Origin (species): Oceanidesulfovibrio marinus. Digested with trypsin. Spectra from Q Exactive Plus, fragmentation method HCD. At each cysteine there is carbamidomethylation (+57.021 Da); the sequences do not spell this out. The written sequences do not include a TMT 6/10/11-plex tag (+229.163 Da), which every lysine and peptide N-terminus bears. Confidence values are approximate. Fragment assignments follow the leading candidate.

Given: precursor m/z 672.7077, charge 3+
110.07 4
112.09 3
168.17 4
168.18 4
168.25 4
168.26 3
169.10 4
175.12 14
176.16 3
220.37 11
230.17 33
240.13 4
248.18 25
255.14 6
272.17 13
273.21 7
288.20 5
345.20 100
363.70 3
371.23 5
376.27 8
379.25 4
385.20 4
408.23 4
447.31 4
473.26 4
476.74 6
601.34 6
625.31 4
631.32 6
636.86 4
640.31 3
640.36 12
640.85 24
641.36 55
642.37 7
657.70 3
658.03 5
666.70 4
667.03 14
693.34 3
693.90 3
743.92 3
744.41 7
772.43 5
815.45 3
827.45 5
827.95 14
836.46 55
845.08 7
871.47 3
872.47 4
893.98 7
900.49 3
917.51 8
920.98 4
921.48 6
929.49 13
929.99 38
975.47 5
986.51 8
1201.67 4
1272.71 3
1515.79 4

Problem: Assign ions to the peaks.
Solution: y1 +R 175.12; y2 +P 272.17; y4(2+) +QK 379.25; y5 +C 917.51; y8 +GNI 1201.67; y8(2+) 601.34; y9 +A 1272.71; y9(2+) 636.86; y11(2+) +TI 743.92; y12(2+) +G 772.43; y13(2+) +Q 836.46; b1 +N[Deamidated] 345.20; b2 +Q 473.26; b4 +GT 631.32; b5 +I 744.41; b6 +A 815.45; b7 +G 872.47; b8 +N 986.51; y2-17 255.14; y5-17 900.49; y13-18(2+) 827.45; y13-17(2+) 827.95; prec-18(3+) 666.70; prec-17(3+) 667.03; immonium R-17 112.09; tag ion 230.17

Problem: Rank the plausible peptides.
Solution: N[Deamidated]QGTIAGNICQKPR
Assignment confidence: near certain, 99%

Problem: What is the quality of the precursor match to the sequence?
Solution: From the calculated m/z, 672.7069, an error of +1.2 ppm follows.

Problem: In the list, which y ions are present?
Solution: y1, y2, y4, y5, y8, y9, y11, y12 and y13.